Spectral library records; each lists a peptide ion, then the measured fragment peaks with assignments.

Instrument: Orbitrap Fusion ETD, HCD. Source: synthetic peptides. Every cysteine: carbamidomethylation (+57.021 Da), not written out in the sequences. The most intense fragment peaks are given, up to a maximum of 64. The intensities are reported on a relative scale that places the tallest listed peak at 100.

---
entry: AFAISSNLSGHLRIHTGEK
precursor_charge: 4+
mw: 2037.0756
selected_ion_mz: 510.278
peak_mz: [110.071, 120.081, 129.102, 130.086, 136.076, 147.077, 147.113, 157.133, 173.128, 175.071, 178.213, 179.048, 185.128, 191.118, 201.123, 207.113, 219.113, 272.160, 289.114, 290.150, 326.116, 332.198, 333.176, 397.155, 434.224, 514.275, 516.947, 534.282, 539.955, 540.282, 545.811, 545.956, 571.287, 572.815, 574.322, 577.972, 583.649, 601.328, 601.652, 607.332, 608.832, 617.835, 674.380, 679.881, 722.392, 722.888, 731.400, 736.879, 745.379, 754.387, 765.907, 766.404, 774.915, 780.401, 791.912, 792.406, 800.416, 801.414, 809.428, 809.922, 818.431, 819.922, 823.920, 874.978]
rel_int: [3, 48, 5, 2, 2, 2, 4, 35, 4, 3, 2, 7, 14, 56, 4, 3, 31, 1, 3, 13, 26, 4, 2, 2, 4, 2, 3, 2, 3, 5, 2, 9, 3, 4, 7, 2, 5, 3, 2, 4, 2, 30, 15, 3, 3, 4, 20, 2, 5, 4, 4, 4, 25, 3, 2, 3, 2, 3, 11, 14, 100, 4, 3, 5]
ion: ["H immonium", "F immonium", "y1-H2O", "y1-NH3", null, "internal SS-CO", "y1", "internal AI-CO", "internal IS-CO", "internal SS", null, null, "internal AI", "a2", "internal IS", null, "b2", "internal AIS", "internal SSN", "b3", null, "internal FAI", "y3", null, "y4", null, "y14+++", null, null, null, "y9++", "y15+++", "y5", null, "y10++", null, "y16+++", null, null, "y17+++", "y11-H2O++", "y11++", "y12++", null, "y13-H2O++", "y13-NH3++", "y13++", null, null, null, "y14-H2O++", "y14-NH3++", "y14++", null, null, null, null, null, "y15-H2O++", "y15-NH3++", "y15++", null, null, "y16++"]
Probability: 99%

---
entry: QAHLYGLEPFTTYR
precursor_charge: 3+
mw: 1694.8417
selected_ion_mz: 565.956
peak_mz: [102.055, 110.071, 120.081, 129.102, 130.086, 136.076, 147.113, 147.417, 175.119, 183.149, 189.087, 191.118, 199.180, 201.123, 207.113, 211.143, 215.139, 217.082, 217.133, 227.176, 229.118, 235.109, 244.165, 245.129, 251.150, 263.101, 298.139, 337.160, 364.149, 378.212, 383.698, 392.702, 417.176, 438.247, 439.229, 522.296, 537.779, 540.277, 548.294, 549.274, 556.778, 596.778, 613.310, 639.330, 644.814, 653.317, 668.360, 669.350, 670.333, 679.385, 687.344, 734.854, 735.359, 755.417, 766.396, 783.410, 784.398, 791.418, 807.466, 815.431, 895.432, 912.457, 914.483, 919.467]
rel_int: [16, 25, 44, 17, 9, 29, 18, 5, 12, 10, 9, 10, 11, 16, 12, 8, 9, 5, 22, 12, 9, 12, 13, 9, 5, 5, 17, 8, 5, 12, 11, 63, 5, 5, 15, 16, 11, 55, 11, 10, 12, 15, 11, 5, 5, 36, 24, 11, 36, 10, 41, 8, 10, 11, 9, 33, 100, 5, 10, 54, 11, 26, 12, 9]
ion: ["E immonium", "H immonium", "F immonium", null, null, "Y immonium", null, null, "y1", null, null, null, null, null, null, null, null, null, "internal PF-CO", null, null, null, null, "internal PF", "internal HL", null, null, "b3", null, null, "b7-NH3++", "y6++", null, null, "y3", null, null, "y4", null, null, null, null, "b5", null, null, null, null, null, "b6", null, "y5", null, null, "a7", "b7-NH3", "b7", "y6", null, null, null, "b8-NH3", "b8", null, null]
Probability: 99%

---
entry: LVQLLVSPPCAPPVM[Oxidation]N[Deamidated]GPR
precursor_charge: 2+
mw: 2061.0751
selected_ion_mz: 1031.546
peak_mz: [101.071, 147.398, 147.418, 147.428, 147.439, 175.118, 178.213, 185.165, 202.142, 213.160, 227.175, 228.134, 242.149, 281.219, 300.191, 326.245, 327.244, 329.192, 338.208, 340.258, 341.003, 341.218, 355.233, 409.281, 426.183, 426.309, 437.279, 439.325, 444.218, 451.289, 454.301, 468.314, 482.302, 487.223, 508.353, 522.366, 523.322, 539.395, 541.340, 550.363, 553.374, 567.383, 607.275, 623.300, 654.417, 655.304, 666.453, 708.455, 753.487, 820.425, 866.413, 884.431, 955.455, 981.412, 1148.551, 1149.574, 1212.548, 1245.607, 1309.603, 1332.637, 1396.628, 1431.698, 1495.697, 1496.715]
rel_int: [6, 4, 4, 4, 3, 3, 21, 4, 3, 12, 12, 13, 15, 3, 4, 10, 4, 100, 4, 5, 3, 86, 20, 16, 3, 11, 13, 5, 10, 3, 69, 4, 3, 4, 6, 5, 5, 15, 4, 3, 6, 41, 4, 17, 10, 47, 19, 4, 11, 11, 3, 32, 4, 17, 4, 5, 11, 49, 71, 33, 41, 12, 11, 13]
ion: ["Q immonium", null, null, null, null, "y1", null, "a2", null, "b2", "internal LL", "internal VQ", "internal QL", null, "internal LVS", "internal LLV", "internal LLV 13C", "y3", null, null, null, "b3", "internal QLL", null, "internal PPCA", "a4", "b4-NH3", null, "y4", null, "b4", null, null, null, null, null, null, "a5", null, "b5-NH3", null, "b5", null, "y12-CH4SO++", null, "y12++", "b6", null, "b7", "y8-CH4SO", null, "y8", "y9", null, "y11-CH4SO", null, "y11", "y12-CH4SO", "y12", "y13-CH4SO", "y13", "y14-CH4SO", "y14", "y14 13C"]
Probability: 99%

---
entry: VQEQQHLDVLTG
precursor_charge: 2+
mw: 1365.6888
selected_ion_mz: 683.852
peak_mz: [101.071, 110.071, 117.102, 120.081, 129.102, 159.076, 177.087, 178.212, 187.144, 211.107, 215.138, 228.134, 251.150, 258.109, 272.160, 290.172, 357.177, 366.176, 371.229, 440.199, 465.247, 472.217, 475.738, 480.732, 481.223, 485.236, 489.735, 523.227, 523.768, 525.271, 539.270, 546.278, 573.305, 581.814, 618.308, 622.294, 636.313, 646.341, 674.842, 704.337, 706.378, 721.358, 733.323, 750.353, 751.339, 754.411, 822.414, 832.389, 835.435, 850.406, 862.362, 863.437, 879.404, 961.434, 963.489, 978.462, 1046.524, 1049.540, 1060.517, 1077.531, 1091.543, 1121.556, 1139.576, 1190.616]
rel_int: [9, 12, 18, 7, 6, 15, 91, 6, 8, 21, 26, 59, 6, 8, 11, 13, 10, 6, 6, 12, 7, 11, 6, 13, 15, 5, 100, 6, 7, 31, 28, 7, 6, 13, 6, 6, 7, 6, 7, 6, 6, 6, 9, 18, 30, 6, 8, 6, 7, 35, 11, 18, 8, 14, 17, 87, 7, 16, 7, 92, 7, 8, 16, 34]
ion: ["Q immonium", "H immonium", null, null, null, "y2-H2O", "y2", null, "internal LT-CO", "b2-NH3", "internal LT", "b2", "internal HL", "internal QE", "y3-H2O", "y3", "b3", "internal HLD", "y4-H2O", null, "internal HLDV", null, null, "b8-H2O++", "b8-NH3++", "b4", "b8++", "internal EQQH", null, null, "b9++", null, null, null, null, null, null, "b11++", "prec-H2O++", null, null, null, "b6-NH3", "b6", null, "y7", null, null, "a7", null, null, "b7", null, "b8-NH3", null, "b8", null, "a9", null, "b9", null, "y10-H2O", "y10", "b10"]
Probability: 99%